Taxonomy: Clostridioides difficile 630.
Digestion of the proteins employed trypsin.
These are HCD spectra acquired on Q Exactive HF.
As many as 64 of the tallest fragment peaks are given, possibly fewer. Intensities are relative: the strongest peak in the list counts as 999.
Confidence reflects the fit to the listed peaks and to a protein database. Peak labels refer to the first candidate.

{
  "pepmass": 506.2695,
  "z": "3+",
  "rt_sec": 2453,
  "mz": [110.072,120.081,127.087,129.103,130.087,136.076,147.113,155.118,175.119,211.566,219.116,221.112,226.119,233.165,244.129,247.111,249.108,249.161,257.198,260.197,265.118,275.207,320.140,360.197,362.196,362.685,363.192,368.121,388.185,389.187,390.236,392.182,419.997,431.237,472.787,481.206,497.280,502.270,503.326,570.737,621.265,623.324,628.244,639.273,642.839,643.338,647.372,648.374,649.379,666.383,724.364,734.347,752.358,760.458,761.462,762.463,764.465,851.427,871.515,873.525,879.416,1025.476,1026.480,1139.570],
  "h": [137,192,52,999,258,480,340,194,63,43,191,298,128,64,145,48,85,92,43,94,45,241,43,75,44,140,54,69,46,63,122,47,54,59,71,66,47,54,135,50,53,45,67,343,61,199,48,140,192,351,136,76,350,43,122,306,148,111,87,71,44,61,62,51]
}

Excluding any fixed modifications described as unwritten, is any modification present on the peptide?
No modification to report.

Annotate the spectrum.
147.113 y1 +K, 275.207 y2 +K, 390.236 y3 +D, 503.326 y4 +I, 666.383 y5 +Y, 497.280 y8^2 +DIV, 623.324 y10^2 +HD, 639.273 b6, 320.140 b6^2, 752.358 b7 +I, 851.427 b8 +V, 129.103 y1-18, 130.087 y1-17, 257.198 y2-18, 648.374 y5-18, 621.265 b6-18, 734.347 b7-18, 724.364 a7, 368.121 int. HDD, 392.182 int. YID, 481.206 int. IHDD, 110.072 immonium H, 136.076 immonium Y

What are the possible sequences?
TGIHDDIVYIDKK
ID confidence: very high